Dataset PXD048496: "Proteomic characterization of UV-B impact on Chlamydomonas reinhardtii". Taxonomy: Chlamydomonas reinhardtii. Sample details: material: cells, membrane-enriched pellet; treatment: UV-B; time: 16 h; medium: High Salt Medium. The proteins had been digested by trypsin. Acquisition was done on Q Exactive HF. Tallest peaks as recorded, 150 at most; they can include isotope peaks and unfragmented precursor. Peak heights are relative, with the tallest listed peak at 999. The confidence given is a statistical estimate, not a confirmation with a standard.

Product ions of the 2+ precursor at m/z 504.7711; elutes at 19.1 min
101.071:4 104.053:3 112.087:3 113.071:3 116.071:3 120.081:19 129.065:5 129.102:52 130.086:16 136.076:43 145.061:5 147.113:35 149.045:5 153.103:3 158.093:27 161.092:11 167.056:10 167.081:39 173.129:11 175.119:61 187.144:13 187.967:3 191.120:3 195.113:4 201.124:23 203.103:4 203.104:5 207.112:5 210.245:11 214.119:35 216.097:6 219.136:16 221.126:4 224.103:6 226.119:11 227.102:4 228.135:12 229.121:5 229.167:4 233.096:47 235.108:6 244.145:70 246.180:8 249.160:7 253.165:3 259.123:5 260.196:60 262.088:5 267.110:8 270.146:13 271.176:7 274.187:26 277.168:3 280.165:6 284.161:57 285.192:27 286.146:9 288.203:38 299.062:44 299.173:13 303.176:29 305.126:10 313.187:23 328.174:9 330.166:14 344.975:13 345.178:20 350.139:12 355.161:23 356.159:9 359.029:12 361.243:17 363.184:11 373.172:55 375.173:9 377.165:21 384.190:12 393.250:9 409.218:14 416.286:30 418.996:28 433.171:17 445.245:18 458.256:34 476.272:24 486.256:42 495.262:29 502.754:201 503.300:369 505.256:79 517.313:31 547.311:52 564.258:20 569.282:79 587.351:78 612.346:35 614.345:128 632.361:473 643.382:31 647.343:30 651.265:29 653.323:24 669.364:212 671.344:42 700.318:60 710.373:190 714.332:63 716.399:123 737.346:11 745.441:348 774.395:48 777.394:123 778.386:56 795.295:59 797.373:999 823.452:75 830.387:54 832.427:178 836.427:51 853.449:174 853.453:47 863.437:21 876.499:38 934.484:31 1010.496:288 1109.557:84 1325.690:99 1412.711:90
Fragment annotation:
147.113	y1
260.196	y2
361.243	y3
476.272	y4
547.311	y5
710.373	y6
823.452	y7
299.173	b3
129.102	y1-H2O
130.086	y1-NH3
458.256	y4-H2O
158.093	a2
271.176	a3
136.076	imm(Y)
Possible identities: {"NALYADTLK": "90%"}
Modified residues: none; Calculated mass: 1007.5288 Da; Precursor mass error: -1.1 ppm; Explained intensity: 10%; Protein match: 26S proteasome regulatory subunit RPN7 (CHLRE_13g581450v5, A0A2K3D0E5); Position in protein: 358-366; Taxon: Chlamydomonas reinhardtii; Measured neutral mass: 1007.528 Da